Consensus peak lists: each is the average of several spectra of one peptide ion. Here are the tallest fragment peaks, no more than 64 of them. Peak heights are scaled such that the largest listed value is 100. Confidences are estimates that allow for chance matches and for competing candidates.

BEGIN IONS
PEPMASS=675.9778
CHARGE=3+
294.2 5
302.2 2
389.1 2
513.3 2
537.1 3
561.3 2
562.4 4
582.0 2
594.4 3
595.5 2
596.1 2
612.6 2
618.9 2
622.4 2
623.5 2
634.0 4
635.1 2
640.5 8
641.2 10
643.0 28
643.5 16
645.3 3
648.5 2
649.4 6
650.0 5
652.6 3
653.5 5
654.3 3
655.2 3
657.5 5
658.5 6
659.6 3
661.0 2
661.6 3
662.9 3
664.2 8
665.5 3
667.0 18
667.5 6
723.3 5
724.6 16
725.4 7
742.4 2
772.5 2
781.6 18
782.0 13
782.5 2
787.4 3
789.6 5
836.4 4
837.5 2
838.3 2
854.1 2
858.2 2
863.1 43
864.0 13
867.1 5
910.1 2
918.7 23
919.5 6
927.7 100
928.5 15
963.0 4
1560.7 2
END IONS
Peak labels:
y15++	927.7
y14++	863.1
y11++	643.0
y15-H2O++	918.7
y13++	781.6
y12++	724.6
y2	294.2
b15++	867.1
y6	723.3
y16++	963.0
y7	836.4
b11++	652.6
b3	302.2
b6	742.4
b5-H2O	561.3
b13	1560.7
y7 13C	837.5
Top hit: TAEYNYPDHVIEQGDFK
Est. probability: 0.99
PTMs: none
Molecular formula: C91H128N22O31
Theoretical neutral mass: 2024.9116 Da
Backbone bonds with an ion: 10 of 16
Protein match: Translation initiation factor rli1 (rli1, O60102)
Location: 348-364

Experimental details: Sample from Schizosaccharomyces pombe. Peptide fragmentation: CID. Expect fragment mass errors of up to 0.5 m/z.